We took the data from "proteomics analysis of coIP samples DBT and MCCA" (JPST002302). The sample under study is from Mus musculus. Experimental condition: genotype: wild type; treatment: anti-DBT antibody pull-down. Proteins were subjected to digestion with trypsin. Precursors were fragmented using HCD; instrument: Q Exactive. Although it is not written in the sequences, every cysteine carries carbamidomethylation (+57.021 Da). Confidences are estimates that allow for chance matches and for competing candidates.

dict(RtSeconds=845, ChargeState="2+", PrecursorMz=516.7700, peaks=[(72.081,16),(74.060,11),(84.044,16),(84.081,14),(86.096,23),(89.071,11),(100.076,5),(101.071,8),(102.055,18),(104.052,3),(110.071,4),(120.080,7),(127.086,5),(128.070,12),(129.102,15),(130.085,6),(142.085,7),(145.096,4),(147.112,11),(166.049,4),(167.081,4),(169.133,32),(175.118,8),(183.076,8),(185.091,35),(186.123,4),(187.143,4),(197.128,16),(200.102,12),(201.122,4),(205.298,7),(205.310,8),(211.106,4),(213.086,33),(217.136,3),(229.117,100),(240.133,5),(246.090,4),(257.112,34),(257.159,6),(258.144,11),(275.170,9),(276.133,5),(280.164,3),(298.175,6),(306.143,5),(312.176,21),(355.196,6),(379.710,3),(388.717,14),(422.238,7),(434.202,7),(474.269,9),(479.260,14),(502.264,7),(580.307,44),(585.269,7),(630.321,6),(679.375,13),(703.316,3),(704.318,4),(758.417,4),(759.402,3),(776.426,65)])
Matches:
1. [Delta:H(2)C(2)]-TEPVTGFQK (prob. 80%)
Fragment annotation: {"147.112": "y1", "275.170": "y2", "422.238": "y3", "479.260": "y4", "240.133": "y4++", "580.307": "y5", "679.375": "y6", "776.426": "y7", "388.717": "y7++", "128.070": "b1", "257.112": "b2", "129.102": "y1-H2O", "130.085": "y1-NH3", "257.159": "y2-H2O", "258.144": "y2-NH3", "758.417": "y7-H2O", "759.402": "y7-NH3", "379.710": "y7-H2O++", "100.076": "a1", "229.117": "a2", "169.133": "int PV-CO", "197.128": "int PV", "201.122": "int VT", "276.133": "int FQ", "280.164": "int PVT-H2O", "298.175": "int PVT", "306.143": "int TGF", "355.196": "int PVTG", "434.202": "int TGFQ", "502.264": "int PVTGF", "630.321": "int PVTGFQ", "72.081": "V immonium", "74.060": "T immonium", "84.044": "E-H2O immonium", "84.081": "K-NH3 immonium", "101.071": "Q immonium", "102.055": "E immonium", "120.080": "F immonium"}